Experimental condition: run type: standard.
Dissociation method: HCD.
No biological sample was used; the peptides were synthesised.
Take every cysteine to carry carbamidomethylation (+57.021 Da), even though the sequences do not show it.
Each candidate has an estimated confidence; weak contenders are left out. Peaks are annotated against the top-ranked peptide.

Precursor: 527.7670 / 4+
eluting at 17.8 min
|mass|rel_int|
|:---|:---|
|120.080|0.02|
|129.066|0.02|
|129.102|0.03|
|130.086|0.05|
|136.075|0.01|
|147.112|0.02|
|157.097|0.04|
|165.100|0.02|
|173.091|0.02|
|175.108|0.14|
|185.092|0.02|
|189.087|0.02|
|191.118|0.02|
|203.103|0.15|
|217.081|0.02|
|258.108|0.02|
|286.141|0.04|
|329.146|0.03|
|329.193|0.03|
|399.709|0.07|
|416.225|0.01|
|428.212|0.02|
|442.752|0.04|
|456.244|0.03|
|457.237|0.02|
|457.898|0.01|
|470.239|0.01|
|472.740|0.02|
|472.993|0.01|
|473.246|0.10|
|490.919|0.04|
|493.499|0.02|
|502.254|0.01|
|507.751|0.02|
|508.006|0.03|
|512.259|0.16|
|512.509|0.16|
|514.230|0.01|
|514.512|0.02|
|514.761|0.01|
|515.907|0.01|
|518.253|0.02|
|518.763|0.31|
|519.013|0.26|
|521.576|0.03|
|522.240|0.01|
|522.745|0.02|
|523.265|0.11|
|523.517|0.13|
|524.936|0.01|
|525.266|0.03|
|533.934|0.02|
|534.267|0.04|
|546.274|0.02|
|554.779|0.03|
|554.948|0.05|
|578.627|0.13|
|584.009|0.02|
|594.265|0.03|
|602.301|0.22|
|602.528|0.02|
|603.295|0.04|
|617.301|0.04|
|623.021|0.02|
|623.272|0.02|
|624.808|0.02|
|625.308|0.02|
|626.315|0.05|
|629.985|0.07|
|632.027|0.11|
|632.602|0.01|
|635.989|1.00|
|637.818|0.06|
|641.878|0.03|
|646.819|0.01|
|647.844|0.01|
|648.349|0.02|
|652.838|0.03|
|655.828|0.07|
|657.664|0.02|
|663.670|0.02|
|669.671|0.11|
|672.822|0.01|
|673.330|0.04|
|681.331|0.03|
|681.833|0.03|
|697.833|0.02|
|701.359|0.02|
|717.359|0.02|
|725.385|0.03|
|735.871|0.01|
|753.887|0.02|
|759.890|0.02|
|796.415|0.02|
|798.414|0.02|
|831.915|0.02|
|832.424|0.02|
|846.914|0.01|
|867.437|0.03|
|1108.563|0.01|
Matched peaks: 329.193 -> y3 +PGR, 165.100 -> y3²⁺, 416.225 -> y4 +S, 473.246 -> y5 +G, 701.359 -> y7 +VE, 798.414 -> y8 +P, 399.709 -> y8²⁺, 647.844 -> y13²⁺, 759.890 -> y15²⁺ +SH, 831.915 -> y17²⁺ +GS, 554.948 -> y17³⁺, 867.437 -> y18²⁺ +A, 578.627 -> y18³⁺, 635.989 -> y20³⁺ +TA, 669.671 -> y21³⁺ +T, 203.103 -> b2 +TT, 655.828 -> b14²⁺, 753.887 -> b16²⁺ +PV, 846.914 -> b18²⁺ +EG, 626.315 -> b20³⁺ +SP, 185.092 -> b2-H2O, 286.141 -> b3-H2O, 428.212 -> b5-H2O, 646.819 -> b14-H2O²⁺, 175.108 -> a2, 523.265 -> parent-H2O⁴⁺, 129.066 -> internal-AG, 129.102 -> internal-GV-CO, 157.097 -> internal-GV, 173.091 -> internal-TA, 523.517 -> parent-H2O⁴⁺ 13C, 648.349 -> y13²⁺ 13C, 832.424 -> y17²⁺ 13C
Best match: TTTAAGSSHSRPGVPVEGSPGR (prob. 0.99)
Elemental formula: C86H142N30O32
Explained intensity: 50%
Observed mass: 2107.039 Da
Residues whose order the peaks leave open: T3-A4, G6-S7, S8-H9, S10-V14, G21-R22